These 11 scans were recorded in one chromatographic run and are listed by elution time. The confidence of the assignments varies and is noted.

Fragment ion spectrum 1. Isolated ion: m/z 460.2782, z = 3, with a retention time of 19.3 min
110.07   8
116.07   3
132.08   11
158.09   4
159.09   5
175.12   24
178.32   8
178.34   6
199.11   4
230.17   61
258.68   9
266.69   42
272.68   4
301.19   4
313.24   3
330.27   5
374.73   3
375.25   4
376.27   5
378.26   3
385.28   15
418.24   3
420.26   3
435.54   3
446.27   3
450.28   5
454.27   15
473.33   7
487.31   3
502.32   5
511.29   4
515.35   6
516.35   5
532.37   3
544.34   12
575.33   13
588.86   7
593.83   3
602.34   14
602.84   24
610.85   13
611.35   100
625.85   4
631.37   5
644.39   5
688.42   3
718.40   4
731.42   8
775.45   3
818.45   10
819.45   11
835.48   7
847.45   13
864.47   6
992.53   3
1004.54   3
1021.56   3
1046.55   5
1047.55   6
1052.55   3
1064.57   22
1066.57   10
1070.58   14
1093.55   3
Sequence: (tmt)-KWSSEK(tmt)R
How sure: 65%
Close rivals: K(tmt)WSSEK(tmt)R, probability 15%
The doubt is over which residue is modified.
Measured neutral mass: 1377.813 Da
Fragment annotation (first sequence): {"158.09": "y1-NH3", "159.09": "immonium W", "175.12": "y1", "230.17": "tag ion", "266.69": "y2++", "272.68": "b2++", "330.27": "a1", "374.73": "y4++", "418.24": "y5++", "454.27": "prec-H2O+++", "511.29": "y6++", "515.35": "y2-NH3", "516.35": "a2", "532.37": "y2", "544.34": "b2", "631.37": "b3", "644.39": "y3-NH3", "718.40": "b4", "731.42": "y4-NH3", "818.45": "y5-NH3", "819.45": "a5", "835.48": "y5", "847.45": "b5", "1004.54": "y6-NH3", "1021.56": "y6"}

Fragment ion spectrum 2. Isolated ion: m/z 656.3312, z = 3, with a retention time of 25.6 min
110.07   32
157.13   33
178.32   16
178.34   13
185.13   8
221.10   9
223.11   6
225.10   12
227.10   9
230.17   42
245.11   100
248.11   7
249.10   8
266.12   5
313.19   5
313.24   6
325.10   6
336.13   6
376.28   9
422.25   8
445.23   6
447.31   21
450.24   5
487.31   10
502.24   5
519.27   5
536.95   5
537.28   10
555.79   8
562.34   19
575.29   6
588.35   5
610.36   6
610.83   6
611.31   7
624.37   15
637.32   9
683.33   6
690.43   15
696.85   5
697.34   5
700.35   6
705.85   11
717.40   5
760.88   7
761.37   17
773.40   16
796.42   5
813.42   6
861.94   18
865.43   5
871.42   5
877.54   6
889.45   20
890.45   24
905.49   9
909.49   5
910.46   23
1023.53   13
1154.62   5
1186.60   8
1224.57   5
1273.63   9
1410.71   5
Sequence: ALQHSYLHK(tmt)DEGNPE
How sure: 99%
Close rivals: none
Chemical formula: C83[13C]4H132N23[15N]O28
Calculated mass: 1965.9747 Da
Bond coverage: 8 of 14
Measured neutral mass: 1965.972 Da
Fragment annotation: {"110.07": "immonium H", "157.13": "a2", "185.13": "b2", "227.10": "y2-H2O", "230.17": "tag ion", "245.11": "y2", "313.19": "b3", "422.25": "a4", "450.24": "b4", "519.27": "b5-H2O", "537.28": "b5", "700.35": "b6", "813.42": "b7", "861.94": "b13++", "910.46": "b14++"}

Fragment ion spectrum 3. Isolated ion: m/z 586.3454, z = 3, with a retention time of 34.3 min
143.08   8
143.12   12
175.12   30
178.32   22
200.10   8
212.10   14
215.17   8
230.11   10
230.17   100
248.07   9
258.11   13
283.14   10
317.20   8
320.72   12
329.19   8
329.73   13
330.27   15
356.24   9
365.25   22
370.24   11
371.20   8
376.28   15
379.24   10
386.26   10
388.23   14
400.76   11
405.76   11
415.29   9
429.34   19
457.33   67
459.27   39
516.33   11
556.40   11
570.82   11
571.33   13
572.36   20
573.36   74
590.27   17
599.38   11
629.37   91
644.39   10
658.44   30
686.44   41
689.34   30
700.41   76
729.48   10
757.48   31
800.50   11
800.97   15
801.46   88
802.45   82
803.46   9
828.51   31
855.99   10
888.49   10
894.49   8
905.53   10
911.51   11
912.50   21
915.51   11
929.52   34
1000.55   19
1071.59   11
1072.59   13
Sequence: K(tmt)GTGIAAQTAGIAAAAR
How sure: 99%
Close rivals: none
Chemical formula: C72[13C]4H134N23[15N]O23
Calculated mass: 1756.0158 Da
Bond coverage: 14 of 16
Measured neutral mass: 1756.014 Da
Fragment annotation: {"143.08": "internal-AA", "175.12": "y1", "200.10": "internal-AQ", "212.10": "internal-QT-H2O", "230.11": "internal-QT", "230.17": "tag ion", "317.20": "y3", "330.27": "a1", "370.24": "b6-H2O++", "379.24": "b6++", "388.23": "y4", "405.76": "b7-H2O++", "415.29": "b2", "459.27": "y5", "516.33": "b3", "572.36": "y6", "573.36": "b4", "629.37": "y7", "658.44": "a5", "686.44": "b5", "700.41": "y8", "757.48": "b6", "801.46": "y9", "828.51": "b7", "911.51": "y10-H2O", "929.52": "y10", "1000.55": "y11", "1071.59": "y12", "1072.59": "y12 13C"}

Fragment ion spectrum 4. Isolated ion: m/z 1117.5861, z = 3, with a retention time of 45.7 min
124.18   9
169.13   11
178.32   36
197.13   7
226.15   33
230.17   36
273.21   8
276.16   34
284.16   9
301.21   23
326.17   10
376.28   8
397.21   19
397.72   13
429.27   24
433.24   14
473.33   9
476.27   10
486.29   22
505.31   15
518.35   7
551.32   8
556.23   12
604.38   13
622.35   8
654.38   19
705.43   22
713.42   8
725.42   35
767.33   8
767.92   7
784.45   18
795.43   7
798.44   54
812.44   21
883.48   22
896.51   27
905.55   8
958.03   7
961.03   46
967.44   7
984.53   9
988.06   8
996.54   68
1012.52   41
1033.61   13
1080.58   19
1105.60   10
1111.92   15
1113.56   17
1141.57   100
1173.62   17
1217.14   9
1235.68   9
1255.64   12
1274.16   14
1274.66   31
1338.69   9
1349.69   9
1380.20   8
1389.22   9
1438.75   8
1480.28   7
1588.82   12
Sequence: AQGPAASAEEPK(tmt)PVEAPAANSDQTVTVK(tmt)E
How sure: 90%
Close rivals: none
Chemical formula: C138[13C]8H238N36[15N]2O51
Calculated mass: 3349.7407 Da
Bond coverage: 8 of 28
Measured neutral mass: 3349.736 Da
Fragment annotation: {"230.17": "tag ion", "505.31": "y2", "604.38": "y3", "705.43": "y4", "905.55": "y6", "1033.61": "y7", "1111.92": "prec-NH3+++", "1235.68": "y9", "1349.69": "y10", "1588.82": "y13"}

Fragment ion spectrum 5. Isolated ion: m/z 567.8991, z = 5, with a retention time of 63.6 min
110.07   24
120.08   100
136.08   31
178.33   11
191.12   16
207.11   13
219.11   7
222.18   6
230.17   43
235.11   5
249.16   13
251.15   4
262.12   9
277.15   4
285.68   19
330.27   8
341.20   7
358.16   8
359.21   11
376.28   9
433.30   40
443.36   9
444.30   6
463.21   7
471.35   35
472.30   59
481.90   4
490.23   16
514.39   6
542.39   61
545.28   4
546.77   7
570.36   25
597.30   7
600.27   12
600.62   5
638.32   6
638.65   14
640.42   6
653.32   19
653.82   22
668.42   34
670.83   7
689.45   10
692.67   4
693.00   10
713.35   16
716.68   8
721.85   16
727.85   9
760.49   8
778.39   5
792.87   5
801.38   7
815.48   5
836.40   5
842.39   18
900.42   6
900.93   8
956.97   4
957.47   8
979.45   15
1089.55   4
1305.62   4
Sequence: K(tmt)LAFAYLEDLHSEFDEQHGK(tmt)
How sure: 99%
Close rivals: none
Chemical formula: C124[13C]8H197N29[15N]2O38
Calculated mass: 2834.4645 Da
Bond coverage: 13 of 19
Measured neutral mass: 2834.459 Da
Fragment annotation: {"110.07": "immonium H", "120.08": "immonium F", "136.08": "immonium Y", "191.12": "internal-AF-CO", "207.11": "internal-AY-CO", "219.11": "internal-AF", "230.17": "tag ion", "235.11": "internal-AY", "249.16": "internal-YL-CO", "251.15": "internal-LH", "277.15": "internal-YL", "285.68": "y3++", "330.27": "a1", "341.20": "y4-NH3++", "358.16": "internal-LED", "376.28": "y1", "433.30": "y2", "443.36": "a2", "471.35": "b2", "514.39": "a3", "542.39": "b3", "545.28": "y7++", "570.36": "y3", "600.62": "y13+++", "638.32": "y14+++", "638.65": "y14+++ 13C", "653.32": "y9++", "653.82": "y9++ 13C", "689.45": "b4", "692.67": "y15+++", "693.00": "y15+++ 13C", "721.85": "y10++", "760.49": "b5", "778.39": "y11++", "900.42": "y13++", "900.93": "y13++ 13C", "956.97": "y14++", "957.47": "y14++ 13C", "1089.55": "y7", "1305.62": "y9"}

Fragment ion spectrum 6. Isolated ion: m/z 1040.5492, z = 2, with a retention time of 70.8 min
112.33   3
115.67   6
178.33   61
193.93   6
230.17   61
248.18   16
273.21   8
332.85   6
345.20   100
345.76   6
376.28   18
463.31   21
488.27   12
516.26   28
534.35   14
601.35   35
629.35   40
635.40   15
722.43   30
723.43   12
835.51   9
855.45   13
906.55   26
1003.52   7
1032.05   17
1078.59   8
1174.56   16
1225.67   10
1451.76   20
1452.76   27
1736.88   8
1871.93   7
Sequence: (tmt)-N(deam)GNLPEFGDAISTASK(tmt)
How sure: 98%
Close rivals: none
Chemical formula: C85[13C]8H148N20[15N]2O31
Calculated mass: 2079.0890 Da
Bond coverage: 12 of 15
Measured neutral mass: 2079.084 Da
Fragment annotation: {"230.17": "tag ion", "345.20": "b1", "376.28": "y1", "463.31": "y2", "488.27": "a3", "516.26": "b3", "534.35": "y3", "601.35": "a4", "629.35": "b4", "635.40": "y4", "722.43": "y5", "835.51": "y6", "855.45": "b6", "906.55": "y7", "1032.05": "prec-NH3++", "1078.59": "y9", "1174.56": "b9", "1225.67": "y10", "1451.76": "y12", "1452.76": "y12 13C"}

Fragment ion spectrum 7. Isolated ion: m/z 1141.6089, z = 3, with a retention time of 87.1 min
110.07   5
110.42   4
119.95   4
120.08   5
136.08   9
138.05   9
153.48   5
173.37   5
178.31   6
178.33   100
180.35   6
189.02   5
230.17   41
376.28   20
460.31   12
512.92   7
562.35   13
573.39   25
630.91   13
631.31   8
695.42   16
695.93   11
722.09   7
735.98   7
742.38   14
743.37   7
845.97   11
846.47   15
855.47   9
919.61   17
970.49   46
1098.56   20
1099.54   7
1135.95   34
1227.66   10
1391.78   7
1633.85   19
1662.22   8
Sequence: RAEISNAIDQYVTGTIGEDEDLIK(tmt)WK(tmt)
How sure: 99%
Close rivals: none
Chemical formula: C146[13C]8H246N36[15N]2O49
Calculated mass: 3421.8135 Da
Bond coverage: 13 of 25
Measured neutral mass: 3421.805 Da
Fragment annotation: {"136.08": "immonium Y", "230.17": "tag ion", "376.28": "y1", "460.31": "y3++", "562.35": "y2", "573.39": "y5++", "630.91": "y6++", "631.31": "b11++", "695.42": "y7++", "742.38": "b7", "845.97": "y10++", "846.47": "y10++ 13C", "855.47": "b8", "919.61": "y3", "970.49": "b9", "1098.56": "b10", "1135.95": "prec-NH3+++", "1633.85": "y25++"}

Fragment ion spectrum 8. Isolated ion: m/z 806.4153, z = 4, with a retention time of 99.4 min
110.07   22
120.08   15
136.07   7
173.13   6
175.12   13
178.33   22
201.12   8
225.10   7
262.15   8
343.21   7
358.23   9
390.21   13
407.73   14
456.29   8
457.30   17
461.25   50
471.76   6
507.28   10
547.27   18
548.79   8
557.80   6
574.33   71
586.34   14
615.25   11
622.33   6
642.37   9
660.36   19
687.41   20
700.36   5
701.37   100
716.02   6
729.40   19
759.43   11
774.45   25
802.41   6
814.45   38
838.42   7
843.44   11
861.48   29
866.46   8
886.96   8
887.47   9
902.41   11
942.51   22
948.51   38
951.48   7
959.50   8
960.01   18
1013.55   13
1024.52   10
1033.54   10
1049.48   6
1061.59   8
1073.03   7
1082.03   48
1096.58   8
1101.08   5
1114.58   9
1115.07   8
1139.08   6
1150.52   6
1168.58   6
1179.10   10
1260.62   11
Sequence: (tmt)-AMDLVQEEFLQRLDFYQHSWLPAR picked at isotope +1
How sure: 98%
Close rivals: none
Chemical formula: C145[13C]4H222N37[15N]O40S
Calculated mass: 3220.6331 Da
Bond coverage: 10 of 23
Measured neutral mass: 3221.632 Da (M+1 peak)
Fragment annotation: {"110.07": "immonium H", "120.08": "immonium F", "136.07": "immonium Y", "175.12": "y1", "343.21": "y3", "456.29": "y4", "547.27": "b3", "642.37": "y5", "660.36": "b4", "729.40": "y6", "759.43": "b5", "866.46": "y7", "959.50": "b14++", "960.01": "b14++ 13C", "1024.52": "b15-NH3++"}

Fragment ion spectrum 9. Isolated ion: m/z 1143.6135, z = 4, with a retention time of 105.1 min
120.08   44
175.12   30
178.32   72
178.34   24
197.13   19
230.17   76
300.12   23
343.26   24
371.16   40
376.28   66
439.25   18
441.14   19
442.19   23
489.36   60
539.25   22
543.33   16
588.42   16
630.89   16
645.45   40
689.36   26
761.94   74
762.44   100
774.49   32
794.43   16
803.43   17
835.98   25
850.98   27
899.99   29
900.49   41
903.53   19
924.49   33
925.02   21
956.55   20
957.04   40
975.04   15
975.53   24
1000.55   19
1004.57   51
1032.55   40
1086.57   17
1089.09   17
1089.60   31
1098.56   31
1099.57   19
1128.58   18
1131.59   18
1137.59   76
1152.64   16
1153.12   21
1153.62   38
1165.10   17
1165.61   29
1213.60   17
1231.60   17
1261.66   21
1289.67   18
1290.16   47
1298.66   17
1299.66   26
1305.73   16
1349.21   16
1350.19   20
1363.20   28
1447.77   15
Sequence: (tmt)-IAELSEDDQK(tmt)IFTDLQSEGFPVIETSTLTEEGVIK(tmt) picked at isotope +2
How sure: 99%
Close rivals: none
Chemical formula: C195[13C]12H333N42[15N]3O69
Calculated mass: 4568.4245 Da
Bond coverage: 19 of 34
Measured neutral mass: 4570.425 Da (M+2 peak)
Fragment annotation: {"120.08": "immonium F", "230.17": "tag ion", "343.26": "b1", "376.28": "y1", "439.25": "internal-PVIE", "489.36": "y2", "543.33": "b3", "588.42": "y3", "645.45": "y4", "774.49": "y5", "794.43": "b10++", "850.98": "b11++", "903.53": "y6", "975.04": "b13++", "975.53": "b13++ 13C", "1004.57": "y7", "1032.55": "b14++", "1089.09": "b15++", "1089.60": "y18++", "1153.12": "b16++", "1153.62": "b16++ 13C", "1289.67": "b19++", "1290.16": "b19++ 13C", "1305.73": "y10", "1363.20": "b20++"}

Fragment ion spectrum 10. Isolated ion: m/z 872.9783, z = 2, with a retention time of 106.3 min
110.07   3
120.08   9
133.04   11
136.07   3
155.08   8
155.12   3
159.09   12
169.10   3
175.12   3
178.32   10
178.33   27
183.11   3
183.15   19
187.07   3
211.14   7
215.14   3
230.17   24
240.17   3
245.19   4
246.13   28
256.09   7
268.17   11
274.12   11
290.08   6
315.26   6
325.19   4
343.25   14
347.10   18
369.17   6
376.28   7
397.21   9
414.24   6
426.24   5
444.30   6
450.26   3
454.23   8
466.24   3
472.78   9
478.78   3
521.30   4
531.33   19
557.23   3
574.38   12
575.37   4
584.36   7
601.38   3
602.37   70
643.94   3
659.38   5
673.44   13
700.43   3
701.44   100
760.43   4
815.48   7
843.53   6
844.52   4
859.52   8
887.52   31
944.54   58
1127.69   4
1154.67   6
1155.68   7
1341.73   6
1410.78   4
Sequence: (tmt)-ITSAVWGPLGEC(cam)II
How sure: 99%
Close rivals: none
Chemical formula: C77[13C]4H130N17[15N]O22S
Calculated mass: 1743.9432 Da
Bond coverage: 9 of 13
Measured neutral mass: 1743.942 Da
Fragment annotation: {"133.04": "immonium C(cam)", "155.08": "internal-GP", "159.09": "immonium W", "183.15": "internal-PL-CO", "187.07": "internal-GE", "211.14": "internal-PL", "230.17": "tag ion", "245.19": "y2", "246.13": "internal-C(cam)I-CO", "268.17": "internal-GPL", "274.12": "internal-C(cam)I", "290.08": "internal-EC(cam)", "315.26": "a1", "325.19": "internal-GPLG", "343.25": "b1", "347.10": "internal-GEC(cam)", "397.21": "internal-PLGE", "444.30": "b2", "531.33": "b3", "557.23": "internal-PLGEC(cam)", "574.38": "a4", "584.36": "b4-H2O", "602.37": "b4", "673.44": "a5", "701.44": "b5", "859.52": "a6", "887.52": "b6", "944.54": "b7", "1154.67": "b9", "1155.68": "b9 13C"}

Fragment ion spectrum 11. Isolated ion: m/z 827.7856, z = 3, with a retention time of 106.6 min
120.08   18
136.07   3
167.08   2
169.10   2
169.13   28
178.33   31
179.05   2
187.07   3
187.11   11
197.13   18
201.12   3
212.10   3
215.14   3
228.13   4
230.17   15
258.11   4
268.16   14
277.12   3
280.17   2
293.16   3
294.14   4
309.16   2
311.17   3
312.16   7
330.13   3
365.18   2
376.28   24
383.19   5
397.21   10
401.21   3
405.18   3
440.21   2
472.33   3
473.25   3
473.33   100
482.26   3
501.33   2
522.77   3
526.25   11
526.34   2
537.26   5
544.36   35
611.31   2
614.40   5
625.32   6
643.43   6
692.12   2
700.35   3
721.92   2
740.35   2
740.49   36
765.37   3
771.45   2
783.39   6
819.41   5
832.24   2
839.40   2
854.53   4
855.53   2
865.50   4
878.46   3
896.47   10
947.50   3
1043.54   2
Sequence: DVPVAEEVSALFAGELNPVAPK(tmt)
How sure: 90%
Close rivals: none
Chemical formula: C110[13C]4H182N25[15N]O35
Calculated mass: 2480.3365 Da
Bond coverage: 9 of 21
Measured neutral mass: 2480.335 Da
Fragment annotation: {"120.08": "immonium F", "169.10": "internal-AP", "169.13": "internal-VP-CO", "187.07": "internal-GE", "187.11": "a2", "197.13": "internal-VP", "212.10": "internal-NP", "228.13": "internal-LN", "230.17": "tag ion", "258.11": "internal-AGE", "268.16": "internal-PVA", "294.14": "b3-H2O", "311.17": "internal-NPV", "312.16": "b3", "330.13": "internal-AEE", "376.28": "y1", "397.21": "internal-PVAE", "405.18": "internal-FAGE", "473.33": "y2", "482.26": "b5", "526.25": "internal-PVAEE", "544.36": "y3", "625.32": "internal-PVAEEV", "643.43": "y4", "740.35": "b7", "740.49": "y5", "854.53": "y6"}

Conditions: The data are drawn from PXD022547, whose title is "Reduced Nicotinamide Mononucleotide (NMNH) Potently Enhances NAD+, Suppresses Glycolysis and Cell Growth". Derived from Homo sapiens. Digestion was done with trypsin. Instrument: Orbitrap Fusion Lumos; fragmentation: HCD.